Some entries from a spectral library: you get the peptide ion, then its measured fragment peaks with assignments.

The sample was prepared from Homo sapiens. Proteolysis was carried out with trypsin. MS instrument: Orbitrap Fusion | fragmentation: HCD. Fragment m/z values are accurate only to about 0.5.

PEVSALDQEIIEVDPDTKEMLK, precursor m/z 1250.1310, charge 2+
961.51|100 [y8]
1076.53|50 [y9]
1195.59|48 [b11]
326.26|45 [b3]
1126.34|36
1304.71|32 [y11]
1082.28|29 [b10]
794.32|29
712.47|29 [b7]
1418.80|28
484.18|26 [b5]
815.42|26
1110.29|26
952.43|25 [b9-NH3]
948.01|25
1417.56|25 [y12]
1113.59|24
749.40|24 [y6]
969.37|23 [b9]
1432.18|23
1177.86|23
962.63|23 [y8 iso1]
227.21|22 [b2]
230.08|22
597.32|21 [b6]
958.59|21
787.43|20
1196.67|20 [b11 iso1]
1030.99|20
1045.67|20
689.73|19
1324.60|19 [b12]
568.28|19
1221.80|19
129.10|19 [y1-H2O]
1309.89|18
1305.86|18 [y11 iso1]
1065.62|18 [b10-NH3]
757.37|17
1286.96|17
344.12|17
1229.58|17
1285.46|16
226.01|16
393.11|16
408.57|16
169.06|16
1080.68|16
339.19|15
870.17|15
466.35|15 [b5-H2O]
425.24|15
443.19|15
573.30|15
874.85|14
840.43|14 [b8]
136.08|14
391.11|14 [y3]
1365.81|14
703.36|14
1381.11|14
645.64|14
341.25|13
183.22|13
456.17|13 [a5]
258.06|13
199.13|13 [a2]
580.07|13
591.39|12
622.24|12
896.44|12
885.70|12
502.25|12 [y4-H2O]
685.34|12
652.43|12
1530.84|12 [y13]
1415.52|11
644.53|11
175.03|11
1520.69|11 [b14-H2O]
1400.75|11 [y12-NH3]
1463.11|11
202.18|10
1740.13|10
268.29|10
1757.12|10
1509.83|8
1800.60|7
1531.85|7 [y13 iso1]
1501.22|6
1512.25|6
1605.60|6
1686.06|5
1624.11|5
1966.95|5
1660.10|5
1786.14|4
1904.09|4 [y16 iso1]
1690.18|4
1902.91|4 [y16]
Est. probability: 0.99